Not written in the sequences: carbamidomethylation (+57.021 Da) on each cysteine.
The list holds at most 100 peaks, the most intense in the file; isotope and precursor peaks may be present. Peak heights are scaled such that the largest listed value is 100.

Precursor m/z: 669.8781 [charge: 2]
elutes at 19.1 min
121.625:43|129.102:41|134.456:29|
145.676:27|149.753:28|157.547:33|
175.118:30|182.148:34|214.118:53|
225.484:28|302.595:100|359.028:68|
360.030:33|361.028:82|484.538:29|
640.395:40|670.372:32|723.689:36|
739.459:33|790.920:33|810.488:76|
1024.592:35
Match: SGGLDVAVVTHKR
Match probability: 0.90
Mods: none
Intensity explained: 23%
Cleavages seen: 5 of 12
From protein: Actin (ASPBRDRAFT_44667, A0A1L9UFP9)
Position in protein: 379-391
Observed mass: 1337.742 Da
Order not fixed by the main ion series: S1-L4, D5-V6, V9-K12
Ions assigned:
y1 175.118
y5 640.395
y6 739.459
y7 810.488
y9 1024.592

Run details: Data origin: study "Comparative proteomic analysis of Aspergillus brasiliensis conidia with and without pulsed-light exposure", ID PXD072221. Derived from Aspergillus brasiliensis CBS 101740. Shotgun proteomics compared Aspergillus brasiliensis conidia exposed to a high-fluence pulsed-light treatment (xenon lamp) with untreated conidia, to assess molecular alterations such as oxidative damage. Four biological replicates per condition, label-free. Experimental condition: strain: CBS 101740; material: conidia; treatment: untreated control; dose: 0 J/cm2. Proteins were subjected to digestion with trypsin. Instrument used: Q Exactive HF.